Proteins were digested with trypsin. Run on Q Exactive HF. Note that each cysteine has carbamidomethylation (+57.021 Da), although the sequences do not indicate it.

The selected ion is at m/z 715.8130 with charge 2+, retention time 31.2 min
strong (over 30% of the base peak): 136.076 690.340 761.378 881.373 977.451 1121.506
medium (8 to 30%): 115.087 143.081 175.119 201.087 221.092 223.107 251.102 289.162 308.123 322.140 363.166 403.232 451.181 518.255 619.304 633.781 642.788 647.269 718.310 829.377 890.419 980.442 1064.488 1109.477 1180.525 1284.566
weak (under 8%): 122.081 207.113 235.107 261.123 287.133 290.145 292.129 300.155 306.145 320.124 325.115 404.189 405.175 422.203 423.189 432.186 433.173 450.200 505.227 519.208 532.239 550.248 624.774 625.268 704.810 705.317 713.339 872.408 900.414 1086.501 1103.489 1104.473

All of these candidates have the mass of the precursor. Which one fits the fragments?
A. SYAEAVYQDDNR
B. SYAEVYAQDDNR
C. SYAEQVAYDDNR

Result: B, SYAEVYAQDDNR.

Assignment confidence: firm, 99%
Fragment ions:
  136.076 Y immonium
  175.119 y1
  201.087 internal AE
  207.113 internal YA-CO
  223.107 a2
  235.107 internal YA
  251.102 b2
  289.162 y2
  300.155 internal AEV
  322.140 b3
  363.166 internal YAQ
  404.189 y3
  423.189 a4
  432.186 y7-H2O++
  433.173 b4-H2O
  451.181 b4
  519.208 y4
  532.239 b5-H2O
  550.248 b5
  647.269 y5
  718.310 y6
  881.373 y7
  980.442 y8
  1109.477 y9
  1180.525 y10